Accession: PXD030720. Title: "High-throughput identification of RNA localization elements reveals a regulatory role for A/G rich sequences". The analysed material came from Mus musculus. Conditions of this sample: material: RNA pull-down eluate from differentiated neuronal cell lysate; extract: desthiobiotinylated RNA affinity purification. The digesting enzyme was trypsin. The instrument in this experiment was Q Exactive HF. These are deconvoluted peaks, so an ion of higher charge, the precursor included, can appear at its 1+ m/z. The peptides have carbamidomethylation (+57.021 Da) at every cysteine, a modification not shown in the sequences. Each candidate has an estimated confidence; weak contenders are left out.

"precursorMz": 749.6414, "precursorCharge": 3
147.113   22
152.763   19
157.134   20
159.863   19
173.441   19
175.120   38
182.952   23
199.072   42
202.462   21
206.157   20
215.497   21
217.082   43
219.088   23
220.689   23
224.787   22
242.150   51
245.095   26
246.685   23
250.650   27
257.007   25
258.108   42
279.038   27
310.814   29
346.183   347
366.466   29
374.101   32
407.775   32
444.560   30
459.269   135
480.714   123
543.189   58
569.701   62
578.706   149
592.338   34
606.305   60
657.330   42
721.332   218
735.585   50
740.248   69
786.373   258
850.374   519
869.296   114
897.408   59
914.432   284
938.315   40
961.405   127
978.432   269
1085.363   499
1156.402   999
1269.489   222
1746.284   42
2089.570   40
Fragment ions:
175.12,y1+ +R
346.18,y3+ +GN
459.27,y4+ +L
606.31,y5+ +M[Oxidation]
721.33,y6+ +D
850.37,y7+ +E
978.43,y8+ +Q
740.25,b6+
869.30,b7+ +E
1085.36,b9+ +SE
543.19,b9++
1156.40,b10+ +A
578.71,b10++
1269.49,b11+ +L
657.33,y6-CH4SO+
786.37,y7-CH4SO+
914.43,y8-CH4SO+
961.41,y8-NH3+
480.71,y8-H2O++
938.32,b8-H2O+
569.70,b10-H2O++
199.07,ES-H2O internal
217.08,ES internal
242.15,LQ internal
258.11,QE internal
Ranking:
#1 DDENHEESEALQEDM[Oxidation]LGNR	99%
Elemental formula: C87H135N27O41S; Calculated mass: 2245.9029 Da; Precursor error: -0.3 ppm; Share of listed intensity explained: 86%; Species: Mus musculus; Residues whose order the peaks leave open: D1-E6, S8-E9, G17-N18